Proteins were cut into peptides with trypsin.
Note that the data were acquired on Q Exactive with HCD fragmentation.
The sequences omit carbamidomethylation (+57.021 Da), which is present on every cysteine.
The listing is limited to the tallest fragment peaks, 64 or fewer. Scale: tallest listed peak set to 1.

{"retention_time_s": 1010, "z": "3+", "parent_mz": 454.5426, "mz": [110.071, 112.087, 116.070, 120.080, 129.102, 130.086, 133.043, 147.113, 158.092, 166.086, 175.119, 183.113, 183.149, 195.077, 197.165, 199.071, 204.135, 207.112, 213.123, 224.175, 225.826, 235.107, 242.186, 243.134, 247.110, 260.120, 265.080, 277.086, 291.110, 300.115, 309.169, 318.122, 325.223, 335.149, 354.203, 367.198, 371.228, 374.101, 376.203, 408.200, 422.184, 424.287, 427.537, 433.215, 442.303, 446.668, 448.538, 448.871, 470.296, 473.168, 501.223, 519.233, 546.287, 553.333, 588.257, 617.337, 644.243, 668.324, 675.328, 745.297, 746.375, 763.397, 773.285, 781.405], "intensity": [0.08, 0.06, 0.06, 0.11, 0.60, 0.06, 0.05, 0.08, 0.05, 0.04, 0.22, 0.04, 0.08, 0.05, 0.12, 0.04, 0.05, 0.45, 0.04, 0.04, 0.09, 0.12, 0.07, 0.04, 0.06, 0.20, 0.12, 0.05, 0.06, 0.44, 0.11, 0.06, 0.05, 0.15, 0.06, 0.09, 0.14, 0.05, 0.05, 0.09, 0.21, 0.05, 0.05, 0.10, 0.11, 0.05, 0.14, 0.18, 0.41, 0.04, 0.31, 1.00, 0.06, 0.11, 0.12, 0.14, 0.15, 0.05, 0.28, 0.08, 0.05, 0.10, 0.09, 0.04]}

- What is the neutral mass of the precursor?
  1360.606 Da, from (m/z − 1.00728) × 3.

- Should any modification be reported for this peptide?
  Yes. Present: oxidation on M5 and ammonia loss on N7.

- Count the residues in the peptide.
  A total of 11 residues.

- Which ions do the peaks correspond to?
  175.119 is y1, 335.149 is y2, 422.184 is y3, 519.233 is y4, 260.120 is y4^2+, 745.297 is y6, 446.668 is y7^2+, 242.186 is b2, 371.228 is b3, 470.296 is b4, 617.337 is b5, 309.169 is b5^2+, 746.375 is b6, 158.092 is y1-NH3, 318.122 is y2-NH3, 501.223 is y4-H2O, 300.115 is y5-NH3^2+, 224.175 is b2-H2O, 354.203 is b3-NH3, 553.333 is b5-CH4SO, 442.303 is a4, 448.538 is p-H2O^3+, 448.871 is p-NH3^3+, 195.077 is N[Ammonia-loss]P internal, 243.134 is IE internal, 247.110 is VM[Oxidation] internal, 277.086 is M[Oxidation]E internal, 374.101 is M[Oxidation]EN[Ammonia-loss] internal, 473.168 is VM[Oxidation]EN[Ammonia-loss] internal, 112.087 is Imm-R-NH3, 133.043 is Imm-C(cam)

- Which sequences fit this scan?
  {"KIEVM[Oxidation]EN[Ammonia-loss]PSCR": "90%"}

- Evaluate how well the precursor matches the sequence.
  With a calculated m/z of 454.5445, the error comes to -4.1 ppm.

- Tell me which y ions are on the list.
  y1, y2, y3, y4, y6 and y7.

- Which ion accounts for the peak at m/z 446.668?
  m/z 446.668 = y7^2+; the last 7 residues (MENPSCR), charge 2+.

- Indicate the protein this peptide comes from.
  AT-rich interactive domain-containing protein 2 (ARID2, Q68CP9), residues 1262 to 1272.